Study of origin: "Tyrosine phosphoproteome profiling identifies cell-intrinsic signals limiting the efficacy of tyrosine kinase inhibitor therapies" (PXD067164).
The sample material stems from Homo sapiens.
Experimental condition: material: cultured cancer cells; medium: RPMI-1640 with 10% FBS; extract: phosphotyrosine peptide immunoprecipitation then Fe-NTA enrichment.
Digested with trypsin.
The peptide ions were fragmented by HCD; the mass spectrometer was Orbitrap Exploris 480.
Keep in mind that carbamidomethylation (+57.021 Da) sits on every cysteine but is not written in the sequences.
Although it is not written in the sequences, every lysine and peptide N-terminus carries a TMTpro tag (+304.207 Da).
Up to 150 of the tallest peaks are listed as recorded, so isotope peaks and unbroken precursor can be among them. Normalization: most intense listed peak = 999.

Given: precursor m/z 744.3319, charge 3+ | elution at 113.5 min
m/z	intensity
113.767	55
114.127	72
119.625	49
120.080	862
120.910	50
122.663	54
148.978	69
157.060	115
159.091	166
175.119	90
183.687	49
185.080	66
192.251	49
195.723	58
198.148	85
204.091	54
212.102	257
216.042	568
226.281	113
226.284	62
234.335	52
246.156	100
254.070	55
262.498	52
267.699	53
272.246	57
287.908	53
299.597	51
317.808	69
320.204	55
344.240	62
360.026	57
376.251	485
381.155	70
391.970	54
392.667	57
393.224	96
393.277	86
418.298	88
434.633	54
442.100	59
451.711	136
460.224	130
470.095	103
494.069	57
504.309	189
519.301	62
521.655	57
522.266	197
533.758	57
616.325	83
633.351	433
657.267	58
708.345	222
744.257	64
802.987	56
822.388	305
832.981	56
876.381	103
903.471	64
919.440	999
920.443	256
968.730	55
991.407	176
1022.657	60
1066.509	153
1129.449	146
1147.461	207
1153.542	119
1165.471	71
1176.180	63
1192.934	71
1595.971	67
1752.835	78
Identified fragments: y1 = 175.119; y2 = 246.156; y3 = 393.224; y4 = 522.266; y5 = 708.345; y6 = 822.388; y7 = 919.440; y7++ = 460.224; y8 = 1066.509; y8++ = 533.758; y9 = 1153.542; b1 = 376.251; b2 = 504.309; b3 = 633.351; b4 = 876.381; b5 = 991.407; b7 = 1165.471; y7-NH3++ = 451.711; b3-NH3 = 616.325; b7-H2O = 1147.461; PN internal = 212.102; imm(F) = 120.080; imm(W) = 159.091; imm(Y(ph)) = 216.042; y7 M+1 = 920.443
Best hit: AQEY(ph)DSSFPNWEFAR
Confidence: 99%
Other possibilities: none
Chemical formula: C92[13C]7H137N22[15N]2O33P; Precursor error: +2.0 ppm; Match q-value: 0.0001; Species: Homo sapiens